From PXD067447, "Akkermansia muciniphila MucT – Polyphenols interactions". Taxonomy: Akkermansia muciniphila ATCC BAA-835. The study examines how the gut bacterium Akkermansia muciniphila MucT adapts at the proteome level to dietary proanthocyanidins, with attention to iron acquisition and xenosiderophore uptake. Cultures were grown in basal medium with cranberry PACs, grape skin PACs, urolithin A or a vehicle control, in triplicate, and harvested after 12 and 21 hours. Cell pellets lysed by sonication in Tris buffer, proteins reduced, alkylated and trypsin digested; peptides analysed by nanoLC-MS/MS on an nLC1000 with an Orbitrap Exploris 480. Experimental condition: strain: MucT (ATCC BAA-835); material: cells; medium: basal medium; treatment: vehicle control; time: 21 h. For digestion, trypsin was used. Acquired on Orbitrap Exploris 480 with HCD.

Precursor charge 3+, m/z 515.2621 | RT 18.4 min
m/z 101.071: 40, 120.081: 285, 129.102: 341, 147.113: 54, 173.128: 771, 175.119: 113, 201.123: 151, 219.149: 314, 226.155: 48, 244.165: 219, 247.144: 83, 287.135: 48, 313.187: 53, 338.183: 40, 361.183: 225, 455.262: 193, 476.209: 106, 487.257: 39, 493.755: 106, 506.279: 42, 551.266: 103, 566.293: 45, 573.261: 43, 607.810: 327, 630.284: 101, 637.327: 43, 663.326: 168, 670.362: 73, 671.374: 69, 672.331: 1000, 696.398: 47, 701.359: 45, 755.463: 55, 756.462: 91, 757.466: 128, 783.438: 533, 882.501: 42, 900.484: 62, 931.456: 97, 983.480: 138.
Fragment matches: a2 = 173.128, y1 = 175.119, b2 = 201.123, y5^2+ = 287.135, y3 = 361.183, y4 = 476.209, y9^2+ = 493.755, y10^2+ = 551.266, y5 = 573.261, y11^2+ = 607.810, y6 = 630.284, y12-H2O^2+ = 663.326, y12^2+ = 672.331
Best match: SIELDRTVGPN[Deamidated]GER (confident)
Modifications: deamidation on N11; Mass error: +0.4 ppm; Intensity explained: 50%; Bond coverage: 9 of 13; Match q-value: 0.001; Protein: Type II and III secretion system protein (Amuc_1098, B2UR39); Protein positions: 313-326; Organism: Akkermansia muciniphila; Measured neutral mass: 1542.764 Da; Stretches of unproven order: S1-I2, R6-V8, G12-E13